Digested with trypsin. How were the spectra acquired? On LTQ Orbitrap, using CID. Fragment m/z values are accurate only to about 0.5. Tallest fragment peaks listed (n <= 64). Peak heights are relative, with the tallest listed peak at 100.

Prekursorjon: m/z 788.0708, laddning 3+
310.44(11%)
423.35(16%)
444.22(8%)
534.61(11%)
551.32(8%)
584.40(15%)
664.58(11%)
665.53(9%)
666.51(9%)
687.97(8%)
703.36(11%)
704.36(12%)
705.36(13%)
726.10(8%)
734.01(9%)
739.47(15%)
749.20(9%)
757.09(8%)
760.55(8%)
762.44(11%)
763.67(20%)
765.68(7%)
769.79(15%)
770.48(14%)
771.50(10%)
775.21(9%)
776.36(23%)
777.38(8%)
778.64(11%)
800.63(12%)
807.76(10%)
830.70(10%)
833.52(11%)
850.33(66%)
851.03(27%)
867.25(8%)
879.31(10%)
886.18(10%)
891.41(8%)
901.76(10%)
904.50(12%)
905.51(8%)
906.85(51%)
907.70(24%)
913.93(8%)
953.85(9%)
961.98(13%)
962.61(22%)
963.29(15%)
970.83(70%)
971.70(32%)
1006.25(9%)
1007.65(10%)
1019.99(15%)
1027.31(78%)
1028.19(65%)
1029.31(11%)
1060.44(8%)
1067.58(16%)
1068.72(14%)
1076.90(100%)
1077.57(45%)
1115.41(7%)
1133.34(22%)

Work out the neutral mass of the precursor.
2361.191 Da, obtained as 3 × (m/z − 1.00728).

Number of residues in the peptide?
Its length is 20 residues.

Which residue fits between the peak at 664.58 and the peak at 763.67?
That is a gap of 99.09, so it matches valine (V) (residue mass 99.07).

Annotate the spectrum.
- y18++, 1076.90
- y17++, 1027.31
- y16++, 970.83
- y14++, 850.33
- y15++, 906.85
- y19++, 1133.34
- b7, 763.67
- b4, 423.35
- y8, 1067.58
- y13++, 800.63
- y5, 704.36
- y7, 904.50
- b6, 664.58
- y6, 833.52
- b3, 310.44
- y7 isotope, 905.51
- y3, 444.22
- b5, 551.32
- b14++, 765.68

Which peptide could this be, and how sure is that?
PLVLQLVNSTTEYAEFLHC(cam)K (confident, 99%)

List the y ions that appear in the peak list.
y3, y5, y6, y7, y8, y13, y14, y15, y16, y17, y18 and y19.

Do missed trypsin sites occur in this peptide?
Missed cleavages: none.

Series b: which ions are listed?
b3, b4, b5, b6, b7 and b14.

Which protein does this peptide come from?
Dynamin-1 (Dnm1, P39053), residues 68 to 87.